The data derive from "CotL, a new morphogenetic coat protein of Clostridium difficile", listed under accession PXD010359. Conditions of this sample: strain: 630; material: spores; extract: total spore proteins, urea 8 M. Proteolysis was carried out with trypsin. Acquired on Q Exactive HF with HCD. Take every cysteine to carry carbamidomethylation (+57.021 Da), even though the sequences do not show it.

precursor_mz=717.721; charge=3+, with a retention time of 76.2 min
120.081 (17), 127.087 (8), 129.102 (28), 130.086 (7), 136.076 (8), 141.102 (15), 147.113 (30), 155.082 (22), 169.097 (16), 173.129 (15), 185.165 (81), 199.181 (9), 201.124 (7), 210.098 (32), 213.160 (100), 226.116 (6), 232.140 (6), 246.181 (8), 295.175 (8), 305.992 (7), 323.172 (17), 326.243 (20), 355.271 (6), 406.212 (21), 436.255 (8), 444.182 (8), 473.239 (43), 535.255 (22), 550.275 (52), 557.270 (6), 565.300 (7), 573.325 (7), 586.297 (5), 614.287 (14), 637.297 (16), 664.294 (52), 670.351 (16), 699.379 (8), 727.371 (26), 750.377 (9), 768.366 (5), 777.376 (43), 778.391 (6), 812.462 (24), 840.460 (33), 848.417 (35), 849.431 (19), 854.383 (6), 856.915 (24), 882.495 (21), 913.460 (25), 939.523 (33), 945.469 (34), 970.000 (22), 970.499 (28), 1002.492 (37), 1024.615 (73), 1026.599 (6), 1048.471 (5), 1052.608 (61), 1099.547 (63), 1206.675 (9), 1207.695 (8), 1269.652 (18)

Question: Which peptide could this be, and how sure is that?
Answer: VLIIGDRDGIPGPAIEECVK
Probability correct: 99%
Runners-up: none

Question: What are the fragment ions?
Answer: int(PG-CO) at 127.087, y1-H2O at 129.102, y1-NH3 at 130.086, int(PA-CO) at 141.102, y1 at 147.113, int(PG) at 155.082, int(PA) at 169.097, a2 at 185.165, b2 at 213.160, int(GPA) at 226.116, y2 at 246.181, int(PGPA) at 323.172, b3 at 326.243, y3 at 406.212, int(PGPAI) at 436.255, int(GDRD) at 444.182, y8²⁺ at 473.239, y4 at 535.255, y10²⁺ at 550.275, int(PGPAIE) at 565.300, y5 at 664.294, y6 at 777.376, y7 at 848.417, y16²⁺ at 856.915, b8 at 882.495, y17²⁺ at 913.460, b9 at 939.523, y8 at 945.469, y18²⁺ at 970.000, y18²⁺ iso1 at 970.499, y9 at 1002.492, a10 at 1024.615, b10 at 1052.608, y10 at 1099.547, b12 at 1206.675, y12 at 1269.652

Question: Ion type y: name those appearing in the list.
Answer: y1, y2, y3, y4, y5, y6, y7, y8, y9, y10, y12, y16, y17 and y18.